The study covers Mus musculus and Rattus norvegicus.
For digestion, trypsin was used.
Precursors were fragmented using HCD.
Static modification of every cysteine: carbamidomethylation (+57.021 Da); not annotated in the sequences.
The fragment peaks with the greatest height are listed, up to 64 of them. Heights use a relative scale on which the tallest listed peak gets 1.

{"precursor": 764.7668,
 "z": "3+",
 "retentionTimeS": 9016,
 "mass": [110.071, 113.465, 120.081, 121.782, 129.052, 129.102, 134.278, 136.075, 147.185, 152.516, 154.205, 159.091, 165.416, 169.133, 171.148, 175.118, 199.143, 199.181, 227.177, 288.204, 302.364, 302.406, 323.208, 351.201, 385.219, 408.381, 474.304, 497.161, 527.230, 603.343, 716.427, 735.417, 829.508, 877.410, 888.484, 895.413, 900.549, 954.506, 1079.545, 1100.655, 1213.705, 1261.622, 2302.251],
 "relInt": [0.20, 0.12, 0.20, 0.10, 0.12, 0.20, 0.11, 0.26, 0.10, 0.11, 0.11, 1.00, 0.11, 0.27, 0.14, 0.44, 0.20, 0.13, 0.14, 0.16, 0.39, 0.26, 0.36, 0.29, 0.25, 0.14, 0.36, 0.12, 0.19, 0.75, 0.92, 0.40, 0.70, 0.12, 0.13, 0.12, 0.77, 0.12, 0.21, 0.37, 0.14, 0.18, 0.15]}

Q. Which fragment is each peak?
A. 159.091 is immonium W | 171.148 is a2 | 175.118 is y1 | 199.143 is b2 | 199.181 is internal LL-CO | 227.177 is internal LL | 288.204 is y2 | 351.201 is internal PGPV | 385.219 is b3 | 474.304 is y4 | 603.343 is y5 | 716.427 is y6 | 735.417 is b7 | 829.508 is y7 | 900.549 is y8 | 954.506 is y18²⁺ | 1079.545 is b10 | 1100.655 is y10 | 1261.622 is b12-H2O

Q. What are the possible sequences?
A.
1. VVWPGPVPSCLSLALLESVLR (confidence 0.99)

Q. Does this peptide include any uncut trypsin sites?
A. No missed cleavages.